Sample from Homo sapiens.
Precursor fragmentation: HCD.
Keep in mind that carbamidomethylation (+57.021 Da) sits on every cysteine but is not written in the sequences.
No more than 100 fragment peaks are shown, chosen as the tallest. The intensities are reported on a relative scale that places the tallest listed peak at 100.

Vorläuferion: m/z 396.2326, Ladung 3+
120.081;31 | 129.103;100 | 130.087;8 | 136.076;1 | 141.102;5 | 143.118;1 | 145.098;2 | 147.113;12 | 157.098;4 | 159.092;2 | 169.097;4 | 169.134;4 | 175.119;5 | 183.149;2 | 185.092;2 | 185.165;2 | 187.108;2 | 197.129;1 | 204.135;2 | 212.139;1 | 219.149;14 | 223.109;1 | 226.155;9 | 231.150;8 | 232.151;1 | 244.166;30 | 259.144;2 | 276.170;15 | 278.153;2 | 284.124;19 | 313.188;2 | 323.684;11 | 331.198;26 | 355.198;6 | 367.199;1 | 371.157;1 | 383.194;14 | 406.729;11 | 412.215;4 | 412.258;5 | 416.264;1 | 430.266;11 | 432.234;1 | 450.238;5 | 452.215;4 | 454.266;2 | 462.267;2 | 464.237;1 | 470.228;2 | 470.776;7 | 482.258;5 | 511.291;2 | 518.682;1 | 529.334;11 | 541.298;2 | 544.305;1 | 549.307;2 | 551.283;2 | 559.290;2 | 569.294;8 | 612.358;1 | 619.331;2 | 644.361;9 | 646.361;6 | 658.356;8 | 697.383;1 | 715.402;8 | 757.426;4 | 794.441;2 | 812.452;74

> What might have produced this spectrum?
1. VFKPADVVSPK	almost certain, 99%

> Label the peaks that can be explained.
| m/z | ion |
|---|---|
| 120.081 | imm(F) |
| 129.103 | y1-H2O |
| 130.087 | y1-NH3 |
| 141.102 | internal-PA-CO |
| 147.113 | y1 |
| 157.098 | y3-H2O++ |
| 169.097 | internal-PA |
| 185.092 | internal-SP |
| 187.108 | internal-VS |
| 219.149 | a2 |
| 226.155 | y2-H2O |
| 244.166 | y2 |
| 276.170 | internal-FK |
| 284.124 | internal-PAD |
| 313.188 | y3-H2O |
| 331.198 | y3 |
| 383.194 | internal-PADV |
| 406.729 | y8++ |
| 412.258 | y4-H2O |
| 430.266 | y4 |
| 462.267 | y9-NH3++ |
| 470.776 | y9++ |
| 482.258 | internal-PADVV |
| 529.334 | y5 |
| 569.294 | internal-PADVVS |
| 644.361 | y6 |
| 658.356 | b6 |
| 697.383 | y7-H2O |
| 715.402 | y7 |
| 757.426 | b7 |
| 794.441 | y8-H2O |
| 812.452 | y8 |

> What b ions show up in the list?
b6 and b7.

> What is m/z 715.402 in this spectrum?
m/z 715.402: y7, the last 7 residues (ADVVSPK), charge 1+.

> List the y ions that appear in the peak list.
y1, y2, y3, y4, y5, y6, y7, y8 and y9.

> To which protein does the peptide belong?
C3a anaphylatoxin chemotactic receptor (C3AR1, Q16581), residues 258 to 268.